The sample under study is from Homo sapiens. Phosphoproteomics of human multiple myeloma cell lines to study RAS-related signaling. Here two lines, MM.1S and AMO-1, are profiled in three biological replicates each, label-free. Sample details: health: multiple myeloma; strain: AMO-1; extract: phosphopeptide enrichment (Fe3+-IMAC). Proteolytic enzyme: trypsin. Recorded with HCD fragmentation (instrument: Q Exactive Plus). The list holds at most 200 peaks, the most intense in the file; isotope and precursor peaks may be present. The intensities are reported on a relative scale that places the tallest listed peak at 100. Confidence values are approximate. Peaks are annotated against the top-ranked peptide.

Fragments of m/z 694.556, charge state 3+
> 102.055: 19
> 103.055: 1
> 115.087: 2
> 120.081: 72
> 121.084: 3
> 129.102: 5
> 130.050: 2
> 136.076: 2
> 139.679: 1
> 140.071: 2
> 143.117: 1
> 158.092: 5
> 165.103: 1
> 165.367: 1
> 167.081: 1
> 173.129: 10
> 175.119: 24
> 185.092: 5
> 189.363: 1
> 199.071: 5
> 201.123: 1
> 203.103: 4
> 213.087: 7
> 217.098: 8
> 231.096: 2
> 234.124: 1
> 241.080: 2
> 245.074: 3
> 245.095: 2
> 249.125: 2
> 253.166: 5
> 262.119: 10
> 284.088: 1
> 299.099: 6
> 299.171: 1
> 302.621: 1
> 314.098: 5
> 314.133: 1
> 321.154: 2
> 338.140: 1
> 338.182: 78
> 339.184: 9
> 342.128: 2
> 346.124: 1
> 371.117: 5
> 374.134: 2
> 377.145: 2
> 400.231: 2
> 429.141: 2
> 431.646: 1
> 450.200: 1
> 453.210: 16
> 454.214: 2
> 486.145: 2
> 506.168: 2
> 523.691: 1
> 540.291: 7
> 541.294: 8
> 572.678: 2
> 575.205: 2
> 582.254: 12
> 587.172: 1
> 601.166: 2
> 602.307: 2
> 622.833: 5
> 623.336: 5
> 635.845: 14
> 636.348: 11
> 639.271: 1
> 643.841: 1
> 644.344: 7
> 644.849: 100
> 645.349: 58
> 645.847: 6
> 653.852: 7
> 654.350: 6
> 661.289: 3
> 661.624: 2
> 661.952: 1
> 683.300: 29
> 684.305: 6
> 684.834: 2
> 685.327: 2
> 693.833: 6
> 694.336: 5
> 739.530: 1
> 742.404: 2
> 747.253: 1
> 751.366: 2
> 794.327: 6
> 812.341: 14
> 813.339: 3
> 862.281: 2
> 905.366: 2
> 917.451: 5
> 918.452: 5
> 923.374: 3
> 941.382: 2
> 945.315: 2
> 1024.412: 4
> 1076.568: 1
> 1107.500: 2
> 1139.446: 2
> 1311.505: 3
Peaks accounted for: 338.182 = y2; 120.081 = F immonium; 683.300 = y5; 175.119 = y1; 102.055 = E immonium; 453.210 = y3; 812.341 = y6; 582.254 = y4; 262.119 = b2; 339.184 = y2 13C; 213.087 = int(ET-H2O); 794.327 = y6-H2O; 684.305 = y5 13C; 158.092 = y1-NH3; 203.103 = int(ET-CO); 1024.412 = y8-H3PO4; 1311.505 = y11-H3PO4; 121.084 = F immonium 13C; 923.374 = y7-H2O; 813.339 = y6 13C; 245.074 = int(ED); 1139.446 = y9-H3PO4; 321.154 = y2-NH3; 231.096 = int(ET); 575.205 = b5-H3PO4; 245.095 = b2-NH3; 136.076 = Y immonium; 377.145 = b3; 862.281 = b8-H3PO4; 454.214 = y3 13C; 941.382 = y7; 346.124 = int(TED); 747.253 = b7-H3PO4; 234.124 = a2
First choice: FNDS(+79.97)EGDDT(+79.97)EETEDYR
Chance of being right: 0.99
Other candidates: -
Explained intensity: 48% | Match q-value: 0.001 | Protein: Bcl-2-associated transcription factor 1 (BCLAF1, Q9NYF8) | Observed mass: 2080.646 Da | Stretches of unproven order: F1-N2, S4-T9